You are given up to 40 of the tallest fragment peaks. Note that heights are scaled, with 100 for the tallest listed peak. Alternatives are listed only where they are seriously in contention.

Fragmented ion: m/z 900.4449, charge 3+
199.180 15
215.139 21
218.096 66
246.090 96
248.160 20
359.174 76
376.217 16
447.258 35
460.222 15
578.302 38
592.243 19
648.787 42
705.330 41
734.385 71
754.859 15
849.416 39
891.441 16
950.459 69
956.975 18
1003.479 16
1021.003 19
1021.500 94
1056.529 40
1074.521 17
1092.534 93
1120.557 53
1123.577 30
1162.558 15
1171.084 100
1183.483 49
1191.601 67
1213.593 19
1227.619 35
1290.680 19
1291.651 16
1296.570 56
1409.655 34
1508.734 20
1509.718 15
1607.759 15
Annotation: 248.160: y2 +TK; 376.217: y3 +Q; 447.258: y4 +A; 578.302: y5 +M; 734.385: y7 +GV; 849.416: y8 +D; 950.459: y9 +T; 1021.500: y10 +A; 1092.534: y11 +A; 1191.601: y12 +V; 1290.680: y13 +V; 956.975: y19^2+; 1021.003: y20^2+ +Q; 1056.529: y21^2+ +A; 1120.557: y23^2+ +GA; 1171.084: y24^2+ +T; 1227.619: y25^2+ +I; 246.090: b2 +NM; 359.174: b3 +I; 460.222: b4 +T; 1183.483: b12; 1296.570: b13 +I; 1409.655: b14 +L; 1508.734: b15 +V; 1003.479: y10-H2O; 1074.521: y11-H2O; 1162.558: y24-NH3^2+; 218.096: a2; 215.139: int(IT)
Best candidate: NMITGAAQMDGAILVVAATDGVMAQTK + a sodium ion in place of a proton (+21.982 Da) (site open)
Match confidence: strong
Could also be: none
Measured neutral mass: 2698.313 Da

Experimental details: Cleavage enzyme: trypsin.